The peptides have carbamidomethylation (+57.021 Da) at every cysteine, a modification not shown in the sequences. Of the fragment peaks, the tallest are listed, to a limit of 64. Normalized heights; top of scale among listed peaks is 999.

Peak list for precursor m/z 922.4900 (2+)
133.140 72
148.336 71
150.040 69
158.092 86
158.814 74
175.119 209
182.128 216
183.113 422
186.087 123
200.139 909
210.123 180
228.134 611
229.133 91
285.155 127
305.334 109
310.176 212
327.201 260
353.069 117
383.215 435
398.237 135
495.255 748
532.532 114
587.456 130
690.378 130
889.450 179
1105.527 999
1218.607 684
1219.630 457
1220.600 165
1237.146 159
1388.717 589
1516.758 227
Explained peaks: 1105.527 y9, 200.139 a2, 495.255 b5-NH3, 1218.607 y10, 228.134 b2, 1388.717 y12, 383.215 y3, 327.201 b3, 1516.758 y13, 310.176 b3-NH3, 175.119 y1, 210.123 b2-H2O, 889.450 y7, 398.237 int(VQGL), 285.155 int(VQG), 186.087 int(QG), 158.092 y1-NH3
Candidates:
1. QVVQGLLSETYLEAHR picked at isotope +1 (confidence 0.90)
Modifications: none | Molecular formula: C81H131N23O26 | Explained intensity: 74% | Residues the ladder does not order: Q1-V2, G5-L6, S8-E9, T10-E13, A14-H15

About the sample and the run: Species: Homo sapiens. The study measures proteins newly made in response to brain-derived neurotrophic factor by combining azidohomoalanine labelling and click-chemistry enrichment (BONCAT) with SILAC (BONLAC). These runs are HEK cell experiments, analysed as BONCAT-enriched and whole-lysate samples in forward and reverse (label swap) SILAC setups, each fractionated by HILIC. Experimental condition: material: cultured cells; fraction: HILIC fraction 12. The protein sample was treated with trypsin for digestion. Fragmentation = HCD.